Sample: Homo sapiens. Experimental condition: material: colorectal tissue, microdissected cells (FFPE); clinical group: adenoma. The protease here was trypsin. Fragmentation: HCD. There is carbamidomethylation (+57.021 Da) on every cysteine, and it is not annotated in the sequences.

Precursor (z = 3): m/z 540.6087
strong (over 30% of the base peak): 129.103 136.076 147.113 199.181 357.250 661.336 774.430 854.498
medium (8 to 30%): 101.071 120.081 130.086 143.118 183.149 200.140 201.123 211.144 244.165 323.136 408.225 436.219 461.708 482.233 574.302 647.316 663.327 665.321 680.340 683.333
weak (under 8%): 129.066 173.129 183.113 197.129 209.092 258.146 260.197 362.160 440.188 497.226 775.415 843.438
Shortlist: {"EPNIQTYLSGCPIK": "99%"}
Mods: only the fixed ones
Formula: C71H114N18O23S
Precursor error: +1.1 ppm
Intensity explained: 63%
Bond coverage: 7 of 13
From protein: Phospholipase D1 (PLD1, Q13393)
Protein positions: 69-82
Protein's organism: Homo sapiens
Neutral mass: 1618.804 Da
Residues whose order the peaks leave open: E1-T6, G10-C11
Peak identities: {"136.076": "imm Y", "661.336": "y6+", "774.430": "y7+", "147.113": "y1+", "357.250": "y3+", "129.103": "y1-H2O+", "201.123": "int LS", "683.333": "b6+", "574.302": "y5+", "665.321": "b6-H2O+", "436.219": "b4-H2O+", "130.086": "y1-NH3+", "211.144": "int PI", "183.149": "int PI-CO", "323.136": "b3-H2O+", "101.071": "imm Q", "260.197": "y2+", "173.129": "int LS-CO", "209.092": "b2-H2O+", "183.113": "int LS-H2O", "258.146": "int LSG"}